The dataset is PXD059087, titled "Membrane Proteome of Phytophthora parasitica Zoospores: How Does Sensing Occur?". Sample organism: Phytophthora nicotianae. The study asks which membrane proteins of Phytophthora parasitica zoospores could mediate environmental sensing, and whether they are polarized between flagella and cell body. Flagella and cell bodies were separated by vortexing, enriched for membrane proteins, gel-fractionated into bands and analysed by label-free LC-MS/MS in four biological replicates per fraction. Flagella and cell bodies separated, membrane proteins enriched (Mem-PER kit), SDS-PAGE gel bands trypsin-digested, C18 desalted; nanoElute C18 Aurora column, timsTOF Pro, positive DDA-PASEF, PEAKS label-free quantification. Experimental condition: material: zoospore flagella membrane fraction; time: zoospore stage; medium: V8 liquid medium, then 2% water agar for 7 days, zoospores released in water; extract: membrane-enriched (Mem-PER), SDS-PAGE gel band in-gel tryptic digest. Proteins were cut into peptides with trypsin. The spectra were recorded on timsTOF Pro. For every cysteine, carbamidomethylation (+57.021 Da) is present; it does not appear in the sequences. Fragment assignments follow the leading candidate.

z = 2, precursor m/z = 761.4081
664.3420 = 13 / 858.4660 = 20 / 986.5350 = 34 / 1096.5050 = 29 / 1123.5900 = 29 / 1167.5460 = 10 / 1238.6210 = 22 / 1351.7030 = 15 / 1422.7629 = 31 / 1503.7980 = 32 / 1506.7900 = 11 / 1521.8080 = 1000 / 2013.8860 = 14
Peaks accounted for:
- 858.47: y(7)
- 986.54: y(8) +Q
- 1123.59: y(9) +H
- 1238.62: y(10) +D
- 1351.70: y(11) +I
- 664.34: b(6)
- 1521.81: p
Sequence: VAIDHQEDVQVLR (90%)
Elemental formula: C65H108N20O22; Calculated mass: 1520.7947 Da; Precursor mass error: +4.6 ppm; Backbone bonds with an ion: 5 of 12